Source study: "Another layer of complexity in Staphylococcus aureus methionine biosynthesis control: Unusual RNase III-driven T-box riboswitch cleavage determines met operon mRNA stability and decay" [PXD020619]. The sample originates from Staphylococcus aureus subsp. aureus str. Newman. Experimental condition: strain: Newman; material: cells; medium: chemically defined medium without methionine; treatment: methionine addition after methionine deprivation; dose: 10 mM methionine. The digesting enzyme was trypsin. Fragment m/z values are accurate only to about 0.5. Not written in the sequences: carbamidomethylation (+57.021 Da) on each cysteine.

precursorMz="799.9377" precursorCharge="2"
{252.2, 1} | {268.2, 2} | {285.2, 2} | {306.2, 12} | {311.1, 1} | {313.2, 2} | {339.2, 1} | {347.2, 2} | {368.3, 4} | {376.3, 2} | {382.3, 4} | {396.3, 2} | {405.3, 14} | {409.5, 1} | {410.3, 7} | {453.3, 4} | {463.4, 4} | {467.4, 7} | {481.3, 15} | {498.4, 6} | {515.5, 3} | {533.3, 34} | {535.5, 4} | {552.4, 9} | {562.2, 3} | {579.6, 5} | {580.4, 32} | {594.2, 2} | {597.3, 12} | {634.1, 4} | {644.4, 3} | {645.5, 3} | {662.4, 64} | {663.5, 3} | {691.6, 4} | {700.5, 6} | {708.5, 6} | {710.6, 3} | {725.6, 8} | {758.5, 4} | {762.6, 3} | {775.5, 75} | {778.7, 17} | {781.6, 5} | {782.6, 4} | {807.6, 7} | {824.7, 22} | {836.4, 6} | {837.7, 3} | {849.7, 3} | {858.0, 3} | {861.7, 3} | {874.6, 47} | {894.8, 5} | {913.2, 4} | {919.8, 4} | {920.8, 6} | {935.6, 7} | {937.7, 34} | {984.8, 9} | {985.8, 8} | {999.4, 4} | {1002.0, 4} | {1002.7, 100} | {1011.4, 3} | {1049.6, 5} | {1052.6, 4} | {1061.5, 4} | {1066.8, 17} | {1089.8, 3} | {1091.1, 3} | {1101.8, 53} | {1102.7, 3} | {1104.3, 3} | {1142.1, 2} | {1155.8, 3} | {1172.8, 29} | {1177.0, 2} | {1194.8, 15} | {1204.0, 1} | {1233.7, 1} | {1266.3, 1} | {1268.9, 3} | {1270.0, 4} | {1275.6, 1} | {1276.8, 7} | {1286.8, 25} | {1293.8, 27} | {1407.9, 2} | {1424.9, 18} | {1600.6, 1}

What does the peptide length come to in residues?
The peptide is 15 residues long.

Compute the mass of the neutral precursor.
Take the m/z, subtract 1.00728, multiply what remains by 2, and you get 1597.861 Da.

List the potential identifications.
1. GAALNAVQVLEQVMR (99%)

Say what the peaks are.
mz,ion
306.2,y2
405.3,y3
533.3,y4
662.4,y5
775.5,y6
874.6,y7
1002.7,y8
1101.8,y9
1172.8,y10
1286.8,y11
700.5,y12++
313.2,b4
498.4,b6
597.3,b7
725.6,b8
824.7,b9
937.7,b10
1066.8,b11
1194.8,b12
1293.8,b13
1424.9,b14
515.5,y4-H2O
758.5,y6-NH3
1155.8,y10-NH3
410.3,b5-NH3
481.3,b6-NH3
580.4,b7-NH3
708.5,b8-NH3
807.6,b9-NH3
920.8,b10-NH3
1049.6,b11-NH3
1276.8,b13-NH3
1407.9,b14-NH3
663.5,y5 M+1
1102.7,y9 M+1

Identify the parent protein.
Aspartate-semialdehyde dehydrogenase (asd, A0A0H3KGC8), residues 310 to 324.

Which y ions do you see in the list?
y2, y3, y4, y5, y6, y7, y8, y9, y10, y11 and y12.